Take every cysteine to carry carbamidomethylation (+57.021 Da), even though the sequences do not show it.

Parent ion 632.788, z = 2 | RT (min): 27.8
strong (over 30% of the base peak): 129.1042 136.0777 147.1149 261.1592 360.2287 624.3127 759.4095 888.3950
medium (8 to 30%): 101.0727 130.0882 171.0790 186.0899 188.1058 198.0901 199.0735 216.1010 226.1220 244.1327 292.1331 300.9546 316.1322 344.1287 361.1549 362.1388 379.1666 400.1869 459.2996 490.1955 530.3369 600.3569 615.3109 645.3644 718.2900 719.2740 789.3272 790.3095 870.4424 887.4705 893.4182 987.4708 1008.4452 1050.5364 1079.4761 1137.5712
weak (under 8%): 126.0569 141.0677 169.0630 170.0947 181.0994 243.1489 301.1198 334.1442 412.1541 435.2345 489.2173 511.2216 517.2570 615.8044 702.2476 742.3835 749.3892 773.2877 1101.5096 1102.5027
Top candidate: ANADGSQMDEVK (prob. 0.90)
Mods: none
Calculated mass: 1263.5401 Da
Explained intensity: 16%
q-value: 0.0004
Source protein: LTA synthase family protein (RAK27_07395, A0AAW9K457)
Residues: 224-235
Protein's organism: Carnobacterium maltaromaticum
Order not fixed by the main ion series: A1-N2, G5-V11
Matched peaks:
  101.0727 Q immonium
  129.1042 y1-H2O
  130.0882 y1-NH3
  147.1149 y1
  169.0630 b2-NH3
  186.0899 b2
  412.1541 b5-NH3
  893.4182 y8
  1008.4452 y9
  1079.4761 y10

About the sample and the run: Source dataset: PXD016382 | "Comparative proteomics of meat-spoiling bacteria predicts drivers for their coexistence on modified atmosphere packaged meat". Sample details: material: bacterial cells; medium: meat simulation medium; time: exponential growth phase. Proteins were proteolysed with trypsin. The peptide ions were fragmented by HCD; the mass spectrometer was Q Exactive HF-X.